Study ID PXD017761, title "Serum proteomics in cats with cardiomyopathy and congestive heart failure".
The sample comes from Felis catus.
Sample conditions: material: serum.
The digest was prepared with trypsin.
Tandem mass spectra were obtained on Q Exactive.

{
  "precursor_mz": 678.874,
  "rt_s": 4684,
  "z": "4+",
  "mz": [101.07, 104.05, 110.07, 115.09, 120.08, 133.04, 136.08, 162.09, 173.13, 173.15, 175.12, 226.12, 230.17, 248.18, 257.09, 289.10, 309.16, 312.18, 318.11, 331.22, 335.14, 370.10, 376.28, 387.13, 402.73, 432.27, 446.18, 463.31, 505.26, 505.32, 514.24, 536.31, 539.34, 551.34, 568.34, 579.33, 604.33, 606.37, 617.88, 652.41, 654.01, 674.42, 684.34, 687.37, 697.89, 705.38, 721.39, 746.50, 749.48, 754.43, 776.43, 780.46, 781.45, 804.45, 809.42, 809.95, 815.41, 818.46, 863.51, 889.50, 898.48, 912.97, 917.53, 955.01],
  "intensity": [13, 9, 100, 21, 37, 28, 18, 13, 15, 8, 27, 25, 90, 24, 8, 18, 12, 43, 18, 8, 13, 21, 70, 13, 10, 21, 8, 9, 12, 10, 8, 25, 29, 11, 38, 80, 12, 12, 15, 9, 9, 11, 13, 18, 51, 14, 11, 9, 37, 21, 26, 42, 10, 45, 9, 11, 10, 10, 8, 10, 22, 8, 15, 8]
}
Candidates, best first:
#1 [+229.1629]-TTFPQLC[+57.0215]QLC[+57.0215]VGK[+229.1629]DTEK[+229.1629] (prob. 99%)
Mods: a TMT 6/10/11-plex tag on the N-terminus, carbamidomethylation on C7, carbamidomethylation on C10, a TMT 6/10/11-plex tag on K13 and a TMT 6/10/11-plex tag on K17
Molecular formula: C110[13C]12H201N26[15N]3O35S2
Theoretical neutral mass: 2711.4595 Da
Bond coverage: 14 of 16
Protein match: Serotransferrin (TF, A0ABI7XZV6)
Residues: 184-200
Residues whose order the peaks leave open: P4-Q5, G12-K13
Fragment annotation: 376.28 y1, 505.32 y2, 606.37 y3, 721.39 y4, 568.34 y6²⁺, 617.88 y7²⁺, 697.89 y8²⁺, 754.43 y9²⁺, 818.46 y10²⁺, 898.48 y11²⁺, 331.22 b1, 432.27 b2, 579.33 b3, 804.45 b5, 917.53 b6, 809.95 y10-NH3²⁺, 551.34 a3, 101.07 immonium Q, 120.08 immonium F, 133.04 immonium C(cam), 230.17 whole tag
Probably mixed in: [+229.1629]-SMGVTALFDK[+229.1629]DSNMAGISDHR, 4+, precursor 678.35. Ions: 175.12 y1, 312.18 y2, 514.24 y4, 604.33 b4, 684.34 y6, 705.38 b5, 889.50 b7